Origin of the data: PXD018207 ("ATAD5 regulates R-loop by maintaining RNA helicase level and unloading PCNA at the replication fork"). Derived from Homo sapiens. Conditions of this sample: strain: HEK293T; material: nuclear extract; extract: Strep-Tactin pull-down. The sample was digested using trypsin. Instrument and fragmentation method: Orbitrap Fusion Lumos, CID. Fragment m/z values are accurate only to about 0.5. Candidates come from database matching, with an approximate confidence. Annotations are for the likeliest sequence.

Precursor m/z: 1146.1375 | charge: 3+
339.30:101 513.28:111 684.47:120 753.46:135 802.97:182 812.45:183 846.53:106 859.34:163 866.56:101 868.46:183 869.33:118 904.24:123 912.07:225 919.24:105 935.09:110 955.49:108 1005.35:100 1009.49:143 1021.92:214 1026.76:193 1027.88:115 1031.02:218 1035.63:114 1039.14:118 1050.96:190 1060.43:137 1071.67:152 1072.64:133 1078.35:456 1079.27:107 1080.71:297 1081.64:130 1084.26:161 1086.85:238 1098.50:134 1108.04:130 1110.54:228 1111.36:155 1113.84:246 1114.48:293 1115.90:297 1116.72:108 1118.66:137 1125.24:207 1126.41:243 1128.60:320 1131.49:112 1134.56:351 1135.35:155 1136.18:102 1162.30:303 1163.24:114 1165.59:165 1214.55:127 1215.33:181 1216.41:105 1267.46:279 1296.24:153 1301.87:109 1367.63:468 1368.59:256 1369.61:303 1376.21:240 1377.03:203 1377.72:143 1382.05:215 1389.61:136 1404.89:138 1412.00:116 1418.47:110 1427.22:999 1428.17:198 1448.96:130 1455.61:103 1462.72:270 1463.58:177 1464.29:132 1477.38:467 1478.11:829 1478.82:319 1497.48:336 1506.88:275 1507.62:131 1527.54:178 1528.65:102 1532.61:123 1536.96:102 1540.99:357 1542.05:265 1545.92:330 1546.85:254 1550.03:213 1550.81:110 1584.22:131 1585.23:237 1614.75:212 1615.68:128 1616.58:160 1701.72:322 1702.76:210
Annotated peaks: y2 = 339.30 | y4 = 513.28 | y11++ = 684.47 | b7 = 846.53 | b14++ = 868.46 | y7 = 904.24 | b16++ = 955.49 | b8 = 1009.49 | b17++ = 1035.63 | b18++ or y26+++ = 1084.26 | y9 = 1114.48 | b19++ = 1162.30 | b9 = 1165.59 | y20++ = 1214.55 | b21++ = 1267.46 | y21++ = 1296.24 | y11 = 1367.63 | y11 iso1 = 1368.59 | y22++ = 1376.21 | b24++ = 1462.72 | y24++ = 1477.38 | b25-H2O++ = 1497.48 | y12 = 1527.54 | y12 iso1 = 1528.65 | b26-H2O++ = 1540.99 | y25++ = 1545.92 | b26++ = 1550.03 | y13 = 1614.75 | y13 iso1 = 1615.68 | y14 = 1701.72 | y14 iso1 = 1702.76
Ranking:
1) VSC(cam)HTTC(cam)YRPTC(cam)VISSC(cam)PRPLC(cam)C(cam)ASSC(cam)C(cam) | almost certain
Calculated monoisotopic mass: 3435.3838 Da | Explained intensity: 33% | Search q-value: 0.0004 | Neutral mass: 3435.391 Da | Residues the ladder does not order: V1-C3, P10-I14, P18-R19, P20-L21, C22-A24